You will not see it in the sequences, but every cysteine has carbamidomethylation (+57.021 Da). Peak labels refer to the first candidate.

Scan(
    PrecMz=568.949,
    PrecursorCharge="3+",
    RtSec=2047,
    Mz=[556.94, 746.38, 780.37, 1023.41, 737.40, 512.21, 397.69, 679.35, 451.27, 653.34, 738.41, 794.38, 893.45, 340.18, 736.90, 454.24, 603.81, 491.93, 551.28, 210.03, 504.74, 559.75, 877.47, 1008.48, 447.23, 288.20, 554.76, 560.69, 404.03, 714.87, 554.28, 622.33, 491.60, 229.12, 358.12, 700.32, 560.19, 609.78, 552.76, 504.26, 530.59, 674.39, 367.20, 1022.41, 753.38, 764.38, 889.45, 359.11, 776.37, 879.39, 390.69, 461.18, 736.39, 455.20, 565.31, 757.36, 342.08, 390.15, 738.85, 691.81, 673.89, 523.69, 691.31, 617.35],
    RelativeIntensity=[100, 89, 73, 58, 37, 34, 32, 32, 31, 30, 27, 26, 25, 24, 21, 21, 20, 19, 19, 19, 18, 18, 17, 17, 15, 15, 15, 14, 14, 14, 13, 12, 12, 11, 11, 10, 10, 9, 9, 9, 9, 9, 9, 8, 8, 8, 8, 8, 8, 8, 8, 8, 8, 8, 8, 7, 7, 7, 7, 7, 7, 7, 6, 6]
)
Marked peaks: 288.20 [y2]; 340.18 [y6^2]; 367.20 [b4-H2O]; 390.69 [b7-H2O^2]; 397.69 [y7^2]; 447.23 [b8-H2O^2]; 451.27 [y3]; 454.24 [y8^2]; 504.26 [b5-H2O]; 504.74 [b9-H2O^2]; 565.31 [y4]; 622.33 [y5]; 679.35 [y6]; 700.32 [b13-H2O^2]; 776.37 [y7-H2O]; 780.37 [b7-H2O]; 794.38 [y7]; 889.45 [y8-H2O]; 893.45 [b8-H2O]; 1008.48 [b9-H2O]
Peptide call: EAAIHFELDGGNYLR
Estimated probability: 0.99
Formula: C76H113N21O24; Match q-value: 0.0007; Measured neutral mass: 1703.825 Da

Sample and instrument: Sample source (organism): Staphylococcus aureus. Conditions of this sample: strain: USA300 JE2; material: cells; medium: tryptic soy agar with 100 mM MgCl2; time: 24 h growth; extract: streptavidin enrichment of probe-labelled proteins. Digestion of the proteins employed trypsin. Which instrument and fragmentation? LTQ Orbitrap and CID.